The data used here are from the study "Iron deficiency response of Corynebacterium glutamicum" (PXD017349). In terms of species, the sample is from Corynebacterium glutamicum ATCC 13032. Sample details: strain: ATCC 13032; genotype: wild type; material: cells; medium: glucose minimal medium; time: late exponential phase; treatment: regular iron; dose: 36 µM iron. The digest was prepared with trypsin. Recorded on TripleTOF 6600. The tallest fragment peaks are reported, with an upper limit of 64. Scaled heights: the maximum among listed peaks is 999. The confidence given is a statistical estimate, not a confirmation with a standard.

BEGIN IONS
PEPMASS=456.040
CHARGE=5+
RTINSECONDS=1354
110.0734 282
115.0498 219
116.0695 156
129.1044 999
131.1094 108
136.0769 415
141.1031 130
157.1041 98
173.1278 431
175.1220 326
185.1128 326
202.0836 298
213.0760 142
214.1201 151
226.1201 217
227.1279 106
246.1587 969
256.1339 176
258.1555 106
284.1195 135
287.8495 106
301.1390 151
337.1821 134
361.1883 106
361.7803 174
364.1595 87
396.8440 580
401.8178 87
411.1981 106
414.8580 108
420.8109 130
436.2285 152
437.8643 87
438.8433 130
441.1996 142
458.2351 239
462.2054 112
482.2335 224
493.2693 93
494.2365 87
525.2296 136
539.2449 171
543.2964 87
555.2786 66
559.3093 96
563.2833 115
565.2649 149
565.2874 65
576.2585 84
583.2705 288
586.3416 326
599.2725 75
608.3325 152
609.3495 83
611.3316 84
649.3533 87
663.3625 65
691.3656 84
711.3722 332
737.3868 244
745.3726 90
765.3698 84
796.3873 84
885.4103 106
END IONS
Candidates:
- SNVLYKGALQGDKNSDKPDAR (prob. 0.90)
PTMs: none
Bond coverage: 6 of 20
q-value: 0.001
Neutral mass: 2275.164 Da
Order taken from the database: S1-N2, V3-D16
Annotation:
| m/z | ion |
|---|---|
| 136.0769 | immonium Y |
| 175.1220 | y1 |
| 202.0836 | b2 |
| 246.1587 | y2 |
| 284.1195 | b3-NH3 |
| 361.1883 | y3 |
| 458.2351 | y4 |
| 586.3416 | y5 |
| 885.4103 | y8-NH3 |